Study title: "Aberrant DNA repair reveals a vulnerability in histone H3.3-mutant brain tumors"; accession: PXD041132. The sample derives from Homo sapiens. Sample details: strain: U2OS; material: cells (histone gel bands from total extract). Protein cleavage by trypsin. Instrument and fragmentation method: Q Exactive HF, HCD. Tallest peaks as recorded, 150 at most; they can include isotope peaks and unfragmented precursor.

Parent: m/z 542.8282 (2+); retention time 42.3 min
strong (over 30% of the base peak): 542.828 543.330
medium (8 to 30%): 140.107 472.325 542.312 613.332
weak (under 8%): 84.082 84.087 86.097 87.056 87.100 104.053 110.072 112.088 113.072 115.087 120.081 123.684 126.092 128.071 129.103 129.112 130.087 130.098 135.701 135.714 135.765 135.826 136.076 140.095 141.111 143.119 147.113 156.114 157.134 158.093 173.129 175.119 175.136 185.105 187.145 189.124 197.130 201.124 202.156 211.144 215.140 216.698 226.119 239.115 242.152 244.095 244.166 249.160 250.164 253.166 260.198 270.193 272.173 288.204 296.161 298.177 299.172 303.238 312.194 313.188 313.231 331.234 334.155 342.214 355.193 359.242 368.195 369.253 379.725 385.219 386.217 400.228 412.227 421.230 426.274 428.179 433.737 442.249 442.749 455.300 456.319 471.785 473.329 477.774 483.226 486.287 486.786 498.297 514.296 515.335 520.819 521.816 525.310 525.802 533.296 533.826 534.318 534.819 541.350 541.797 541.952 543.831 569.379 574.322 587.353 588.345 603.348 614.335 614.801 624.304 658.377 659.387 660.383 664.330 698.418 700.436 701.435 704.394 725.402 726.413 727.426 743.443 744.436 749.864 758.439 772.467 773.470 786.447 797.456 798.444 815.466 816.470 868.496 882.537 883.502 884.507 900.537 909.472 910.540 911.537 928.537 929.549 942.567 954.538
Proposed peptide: IRDIDLK(prop)R
Estimated confidence: 90%
Chemical formula: C47H85N15O14 | Matched intensity: 65% | Bonds covered: 7 of 7 | From protein: Serine/arginine-rich splicing factor 5 (SRSF5, Q13243) | Protein positions: 30-37 | Precursor neutral mass: 1083.642 Da
Fragment matches: 86.097: immonium L/I, 87.100: immonium L/I isotope, 112.088: immonium R-NH3, 129.112: immonium R, 158.093: y1-NH3, 175.119: y1, 253.166: b2-NH3, 270.193: b2, 342.214: y2-NH3, 359.242: y2, 368.195: b3-NH3, 385.219: b3, 455.300: y3-NH3, 472.325: y3, 473.329: y3 isotope, 477.774: y7-NH3^2, 486.287: y7^2, 486.786: y7^2 isotope, 533.826: precursor-H2O^2, 534.318: precursor-NH3^2, 534.819: precursor-NH3^2 isotope, 542.828: precursor^2, 543.330: precursor^2 isotope, 543.831: precursor^2 2nd isotope, 587.353: y4, 613.332: b5, 614.335: b5 isotope, 698.418: a6, 700.436: y5, 701.435: y5 isotope, 726.413: b6, 797.456: y6-H2O, 798.444: y6-NH3, 815.466: y6, 816.470: y6 isotope, 910.540: b7, 911.537: b7 isotope, 954.538: y7-NH3